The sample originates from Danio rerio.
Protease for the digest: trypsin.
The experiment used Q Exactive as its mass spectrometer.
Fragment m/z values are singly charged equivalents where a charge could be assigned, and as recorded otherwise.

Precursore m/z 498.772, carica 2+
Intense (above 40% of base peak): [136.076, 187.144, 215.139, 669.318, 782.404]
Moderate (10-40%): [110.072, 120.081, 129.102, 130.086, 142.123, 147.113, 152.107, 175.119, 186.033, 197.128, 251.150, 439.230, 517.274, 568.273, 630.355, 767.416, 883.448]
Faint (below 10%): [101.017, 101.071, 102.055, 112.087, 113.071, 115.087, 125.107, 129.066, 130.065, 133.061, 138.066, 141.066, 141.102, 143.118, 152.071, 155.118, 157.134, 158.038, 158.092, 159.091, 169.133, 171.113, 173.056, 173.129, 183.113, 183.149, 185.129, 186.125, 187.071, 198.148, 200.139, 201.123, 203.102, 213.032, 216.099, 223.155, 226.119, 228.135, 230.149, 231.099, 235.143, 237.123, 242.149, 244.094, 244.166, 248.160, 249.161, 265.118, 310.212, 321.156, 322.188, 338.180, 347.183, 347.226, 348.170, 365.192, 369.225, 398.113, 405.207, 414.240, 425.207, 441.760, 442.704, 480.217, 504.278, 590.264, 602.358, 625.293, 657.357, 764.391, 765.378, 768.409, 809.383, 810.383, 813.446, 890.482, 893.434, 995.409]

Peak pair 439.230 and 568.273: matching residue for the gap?
Here the gap is 129.043, a match for glutamate (E) with its residue mass of 129.043.

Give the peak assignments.
y1 +R	175.119
y2 +Y	338.180
y3 +T	439.230
y4 +E	568.273
y5 +T	669.318
y6 +I	782.404
y7 +T	883.448
b2 +LT	215.139
y1-NH3	158.092
y2-NH3	321.156
y6-H2O	764.391
y6-NH3	765.378
b2-H2O	197.128
b3-H2O	310.212
a2	187.144
int. TE-CO	203.102
int. TE	231.099
int. TY-CO	237.123
int. TY	265.118
immonium E	102.055
immonium R-NH3	112.087
immonium Y	136.076

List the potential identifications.
1) LTITETYR (very strong)

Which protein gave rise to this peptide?
Titin isoform X1 (ttn.2, A0AC58GHF7), residues 2916 to 2923 (not unique: other genes encoding it, 1).

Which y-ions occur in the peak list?
y1, y2, y3, y4, y5, y6 and y7.

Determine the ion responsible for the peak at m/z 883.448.
Peak at m/z 883.448, assigned y7: the last 7 residues (TITETYR), charge 1+.